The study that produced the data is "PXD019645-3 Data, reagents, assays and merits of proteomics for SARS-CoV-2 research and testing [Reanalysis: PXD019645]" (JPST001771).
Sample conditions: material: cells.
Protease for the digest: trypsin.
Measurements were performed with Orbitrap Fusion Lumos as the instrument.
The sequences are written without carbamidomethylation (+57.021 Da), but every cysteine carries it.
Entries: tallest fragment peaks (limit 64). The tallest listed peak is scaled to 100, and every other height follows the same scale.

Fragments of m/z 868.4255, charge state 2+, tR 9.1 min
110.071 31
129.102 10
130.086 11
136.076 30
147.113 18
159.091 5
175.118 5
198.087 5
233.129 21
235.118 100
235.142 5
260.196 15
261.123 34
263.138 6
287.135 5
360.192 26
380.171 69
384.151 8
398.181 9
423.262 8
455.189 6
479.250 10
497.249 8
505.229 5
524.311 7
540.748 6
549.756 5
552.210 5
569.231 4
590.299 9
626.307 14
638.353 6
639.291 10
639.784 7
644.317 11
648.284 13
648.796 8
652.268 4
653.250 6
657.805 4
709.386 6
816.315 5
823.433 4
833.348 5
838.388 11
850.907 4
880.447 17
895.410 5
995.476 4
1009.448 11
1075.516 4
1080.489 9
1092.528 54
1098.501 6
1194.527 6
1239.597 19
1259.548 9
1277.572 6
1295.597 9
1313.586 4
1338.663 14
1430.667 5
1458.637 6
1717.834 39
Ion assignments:
m/z 147.113: y1 +K
m/z 260.196: y2 +I
m/z 423.262: y3 +Y
m/z 524.311: y4 +T
m/z 638.353: y5 +N
m/z 709.386: y6 +A
m/z 823.433: y7 +N
m/z 880.447: y8 +G
m/z 995.476: y9 +D
m/z 1092.528: y10 +P
m/z 1239.597: y11 +F
m/z 1338.663: y12 +V
m/z 235.118: b2 +HP
m/z 398.181: b3 +Y
m/z 497.249: b4 +V
m/z 644.317: b5 +F
m/z 1098.501: b10
m/z 549.756: b10++
m/z 1313.586: b12 +NT
m/z 129.102: y1-H2O
m/z 130.086: y1-NH3
m/z 380.171: b3-H2O
m/z 626.307: b5-H2O
m/z 838.388: b7-H2O
m/z 895.410: b8-H2O
m/z 1009.448: b9-H2O
m/z 505.229: b9-H2O++
m/z 1080.489: b10-H2O
m/z 540.748: b10-H2O++
m/z 1194.527: b11-H2O
m/z 1458.637: b13-H2O
m/z 233.129: int. PY-CO
m/z 235.142: int. YV-CO
m/z 261.123: int. PY
m/z 263.138: int. YV
m/z 287.135: int. ANT
m/z 360.192: int. PYV
m/z 384.151: int. PDGN
m/z 455.189: int. PDGNA
m/z 569.231: int. PDGNAN
m/z 110.071: imm. H
m/z 136.076: imm. Y
Sequences that fit:
* HPYVFPDGNANTYIK (confidence 99%)
Chemical formula: C81H114N20O23; Theoretical neutral mass: 1734.8366 Da; Observed mass: 1734.836 Da; Order not fixed by the main ion series: H1-P2